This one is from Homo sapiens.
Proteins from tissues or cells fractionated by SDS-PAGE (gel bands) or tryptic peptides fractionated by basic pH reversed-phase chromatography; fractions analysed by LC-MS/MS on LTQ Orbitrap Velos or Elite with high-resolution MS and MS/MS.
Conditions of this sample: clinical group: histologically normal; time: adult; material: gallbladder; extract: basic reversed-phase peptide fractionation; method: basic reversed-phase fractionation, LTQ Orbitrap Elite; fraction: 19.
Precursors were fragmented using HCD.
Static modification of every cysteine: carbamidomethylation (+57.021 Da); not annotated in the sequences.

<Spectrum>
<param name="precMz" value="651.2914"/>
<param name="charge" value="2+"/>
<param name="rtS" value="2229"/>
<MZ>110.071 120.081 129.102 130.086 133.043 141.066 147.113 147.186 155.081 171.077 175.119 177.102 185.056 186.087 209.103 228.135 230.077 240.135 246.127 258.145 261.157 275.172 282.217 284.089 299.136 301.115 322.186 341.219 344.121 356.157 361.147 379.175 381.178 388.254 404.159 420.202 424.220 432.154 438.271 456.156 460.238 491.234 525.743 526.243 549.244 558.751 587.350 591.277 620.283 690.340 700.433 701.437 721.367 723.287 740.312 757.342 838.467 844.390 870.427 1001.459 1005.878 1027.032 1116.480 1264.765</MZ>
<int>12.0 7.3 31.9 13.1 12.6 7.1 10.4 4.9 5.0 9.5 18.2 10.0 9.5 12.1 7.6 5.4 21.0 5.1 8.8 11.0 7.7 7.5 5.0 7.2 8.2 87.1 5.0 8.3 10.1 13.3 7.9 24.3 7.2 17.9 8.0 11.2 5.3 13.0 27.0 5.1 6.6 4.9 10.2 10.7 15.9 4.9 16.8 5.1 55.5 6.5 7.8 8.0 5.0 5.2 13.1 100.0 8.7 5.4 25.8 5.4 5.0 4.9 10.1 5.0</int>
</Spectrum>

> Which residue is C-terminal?
R, that is, arginine.

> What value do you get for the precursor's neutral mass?
1300.568 Da, where the mass equals 2 times (m/z − 1.00728).

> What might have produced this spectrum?
ANDMIHAENMR, probability 99%

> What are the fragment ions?
y(1): 175.119
y(3): 420.202
y(4): 549.244
y(5): 620.283
y(6): 757.342
y(6)^2: 379.175
y(7): 870.427
y(8): 1001.459
y(9): 1116.480
y(9)^2: 558.751
b(2): 186.087
b(3): 301.115
b(4): 432.154
y(6)-17: 740.312
b(3)-17: 284.089
a(4): 404.159
int HA: 209.103
int ND: 230.077
int IHA: 322.186
immonium H: 110.071

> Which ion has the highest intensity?
It is y(6) at m/z 757.342: the last 6 residues (HAENMR), charge 1+.

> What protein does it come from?
Moesin (MSN, P26038), residues 540 to 550.

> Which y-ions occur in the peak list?
y1, y3, y4, y5, y6, y7, y8 and y9.